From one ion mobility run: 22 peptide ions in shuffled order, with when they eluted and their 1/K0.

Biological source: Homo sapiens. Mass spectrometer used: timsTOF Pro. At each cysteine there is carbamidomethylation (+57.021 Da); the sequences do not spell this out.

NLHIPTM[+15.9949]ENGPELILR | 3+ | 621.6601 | 63.4 min | 0.838
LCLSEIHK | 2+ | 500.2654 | 32.0 min | 0.840
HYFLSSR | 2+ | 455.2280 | 24.2 min | 0.823
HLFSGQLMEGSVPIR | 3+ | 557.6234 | 61.3 min | 0.887
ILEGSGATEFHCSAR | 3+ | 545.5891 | 34.0 min | 0.875
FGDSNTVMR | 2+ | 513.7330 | 29.6 min | 0.845
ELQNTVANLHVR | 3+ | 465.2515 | 40.3 min | 0.797
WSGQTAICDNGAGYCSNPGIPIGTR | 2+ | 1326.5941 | 62.7 min | 1.311
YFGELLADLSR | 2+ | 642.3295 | 82.3 min | 0.965
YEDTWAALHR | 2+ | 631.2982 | 39.8 min | 0.950
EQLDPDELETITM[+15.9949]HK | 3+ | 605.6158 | 57.0 min | 0.889
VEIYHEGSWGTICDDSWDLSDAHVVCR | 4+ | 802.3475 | 72.4 min | 0.962
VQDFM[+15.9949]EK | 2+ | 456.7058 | 18.3 min | 0.803
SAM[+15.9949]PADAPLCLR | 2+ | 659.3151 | 44.1 min | 0.959
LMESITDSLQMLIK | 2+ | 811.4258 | 97.7 min | 1.097
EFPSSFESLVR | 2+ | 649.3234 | 71.4 min | 0.944
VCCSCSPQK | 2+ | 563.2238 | 4.6 min | 0.863
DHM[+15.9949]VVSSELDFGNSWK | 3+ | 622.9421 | 60.4 min | 0.823
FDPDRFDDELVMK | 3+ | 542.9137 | 63.1 min | 0.777
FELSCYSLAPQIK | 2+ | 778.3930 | 70.8 min | 1.045
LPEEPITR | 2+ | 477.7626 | 34.0 min | 0.833
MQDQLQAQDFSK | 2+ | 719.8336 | 39.8 min | 0.990